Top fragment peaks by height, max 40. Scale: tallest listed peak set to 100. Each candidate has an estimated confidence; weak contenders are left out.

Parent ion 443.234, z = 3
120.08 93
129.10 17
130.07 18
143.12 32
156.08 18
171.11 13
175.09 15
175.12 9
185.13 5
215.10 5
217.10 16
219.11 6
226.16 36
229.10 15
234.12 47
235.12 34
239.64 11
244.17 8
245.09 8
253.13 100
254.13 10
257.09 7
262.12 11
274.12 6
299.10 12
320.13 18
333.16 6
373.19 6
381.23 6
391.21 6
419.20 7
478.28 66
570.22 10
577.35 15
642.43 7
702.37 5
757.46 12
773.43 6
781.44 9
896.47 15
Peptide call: NFAVDGFVPKPH
Probability correct: 0.99
Mods: none
Bond coverage: 9 of 11
Residues the ladder does not order: N1-F2, G6-F7
Peak labels: 120.08 [immonium F]; 143.12 [internal-AV-CO]; 156.08 [y1]; 171.11 [internal-AV]; 215.10 [internal-VD]; 219.11 [internal-FA]; 226.16 [internal-PK]; 234.12 [a2]; 235.12 [y2-H2O]; 239.64 [y4^2+]; 245.09 [b2-NH3]; 253.13 [y2]; 262.12 [b2]; 320.13 [internal-DGF]; 333.16 [b3]; 381.23 [y3]; 419.20 [internal-VDGF]; 478.28 [y4]; 577.35 [y5]; 781.44 [y7]; 896.47 [y8]

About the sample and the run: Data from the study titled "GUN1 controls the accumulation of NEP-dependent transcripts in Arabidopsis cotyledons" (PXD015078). The sample originates from Arabidopsis thaliana. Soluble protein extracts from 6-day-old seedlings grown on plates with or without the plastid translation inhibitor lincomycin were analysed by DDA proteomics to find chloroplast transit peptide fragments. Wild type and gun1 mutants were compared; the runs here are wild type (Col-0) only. Conditions of this sample: strain: Col-0; genotype: wild type; material: seedlings (cotyledons); treatment: lincomycin; time: 6 days after sowing; extract: soluble protein fraction. Protein digestion was performed with trypsin. What were the spectra measured on? Q Exactive.